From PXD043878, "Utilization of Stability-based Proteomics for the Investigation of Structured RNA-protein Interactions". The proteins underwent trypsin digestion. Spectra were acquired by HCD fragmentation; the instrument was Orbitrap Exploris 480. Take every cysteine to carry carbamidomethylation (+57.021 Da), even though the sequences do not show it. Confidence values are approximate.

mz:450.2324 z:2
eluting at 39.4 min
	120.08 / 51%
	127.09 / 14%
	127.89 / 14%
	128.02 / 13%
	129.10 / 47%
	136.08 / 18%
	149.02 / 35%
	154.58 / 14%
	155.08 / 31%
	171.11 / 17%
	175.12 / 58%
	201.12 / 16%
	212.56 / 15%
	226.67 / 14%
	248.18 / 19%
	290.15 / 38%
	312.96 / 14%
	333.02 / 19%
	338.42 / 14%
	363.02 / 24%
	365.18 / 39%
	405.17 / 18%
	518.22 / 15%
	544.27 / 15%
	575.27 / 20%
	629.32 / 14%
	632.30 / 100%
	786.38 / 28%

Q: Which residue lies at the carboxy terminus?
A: It is arginine (R).

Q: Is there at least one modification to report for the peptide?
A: Modifications to report: none.

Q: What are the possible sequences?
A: LGPGGLDDR - 99%

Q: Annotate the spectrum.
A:
175.12	y1
290.15	y2
405.17	y3
575.27	y5
632.30	y6
365.18	y7^2+
786.38	y8
171.11	b2
127.09	GP-CO internal
155.08	GP internal

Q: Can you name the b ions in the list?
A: b2.

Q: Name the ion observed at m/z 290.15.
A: The signal at m/z 290.15 is annotated y2: the last 2 residues (DR), charge 1+.

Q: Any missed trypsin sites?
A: The peptide contains none.

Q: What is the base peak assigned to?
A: m/z 632.30 is y6: the last 6 residues (GGLDDR), charge 1+.